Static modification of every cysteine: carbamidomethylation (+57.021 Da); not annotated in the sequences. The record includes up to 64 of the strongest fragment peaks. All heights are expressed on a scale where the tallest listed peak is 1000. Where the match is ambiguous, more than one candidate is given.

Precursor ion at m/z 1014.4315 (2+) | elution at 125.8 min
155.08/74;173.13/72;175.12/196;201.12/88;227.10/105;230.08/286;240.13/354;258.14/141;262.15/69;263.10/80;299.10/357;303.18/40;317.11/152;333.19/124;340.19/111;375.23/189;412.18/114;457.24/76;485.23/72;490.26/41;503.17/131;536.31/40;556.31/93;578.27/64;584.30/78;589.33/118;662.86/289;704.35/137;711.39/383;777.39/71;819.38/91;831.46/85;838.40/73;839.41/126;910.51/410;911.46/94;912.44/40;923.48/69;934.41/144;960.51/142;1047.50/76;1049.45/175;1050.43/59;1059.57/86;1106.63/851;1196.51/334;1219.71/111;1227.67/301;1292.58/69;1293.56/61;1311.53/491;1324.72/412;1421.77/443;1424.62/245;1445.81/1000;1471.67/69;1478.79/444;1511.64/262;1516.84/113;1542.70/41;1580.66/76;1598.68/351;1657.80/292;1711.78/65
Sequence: NDSLSSLDFDDDDVDLSR
Confidence: 90%
Modifications: none
Theoretical neutral mass: 2026.8603 Da
Mass error: -5.9 ppm
Share of listed intensity explained: 33%
Bond coverage: 16 of 17
Stretches of unproven order: N1-D2
What each peak is: 175.12 -> y1, 230.08 -> b2, 262.15 -> y2, 299.10 -> b3-18, 317.11 -> b3, 375.23 -> y3, 412.18 -> b4-18, 490.26 -> y4, 589.33 -> y5, 704.35 -> y6, 819.38 -> y7, 934.41 -> y8, 1049.45 -> y9, 1196.51 -> y10, 1311.53 -> y11, 1424.62 -> y12, 1511.64 -> y13, 1580.66 -> y14-18, 1598.68 -> y14, 1711.78 -> y15

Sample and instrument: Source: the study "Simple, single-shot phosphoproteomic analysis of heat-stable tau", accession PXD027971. Organisms in this study: Macaca mulatta and Rattus norvegicus. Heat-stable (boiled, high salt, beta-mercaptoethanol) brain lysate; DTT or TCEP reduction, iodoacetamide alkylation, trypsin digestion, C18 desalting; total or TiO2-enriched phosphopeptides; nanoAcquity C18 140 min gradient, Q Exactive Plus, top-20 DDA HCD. Conditions of this sample: material: dorsolateral prefrontal cortex; time: 19.5 years of age; age group: aged, low tau phosphorylation; extract: heat-stable fraction, total lysate (unenriched). The enzyme used for digestion was trypsin.